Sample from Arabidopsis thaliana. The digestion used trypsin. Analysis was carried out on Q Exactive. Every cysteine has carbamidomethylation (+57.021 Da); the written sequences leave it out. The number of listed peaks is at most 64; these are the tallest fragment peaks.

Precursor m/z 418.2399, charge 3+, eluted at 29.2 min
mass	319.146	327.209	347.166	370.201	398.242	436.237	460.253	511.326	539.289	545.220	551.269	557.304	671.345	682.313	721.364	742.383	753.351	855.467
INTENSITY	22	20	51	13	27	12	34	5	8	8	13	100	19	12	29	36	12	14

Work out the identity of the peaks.
347.166 is y_3, 460.253 is y_4, 557.304 is y_5, 671.345 is y_6, 742.383 is y_7, 855.467 is y_8, 327.209 is b_3, 398.242 is b_4, 511.326 is b_5, 539.289 is y_5-H2O

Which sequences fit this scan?
VINALANPIDGR
Conf.: almost certain, 99%

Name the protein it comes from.
ATP synthase subunit alpha, chloroplastic (atpA, P56757), residues 108 to 119.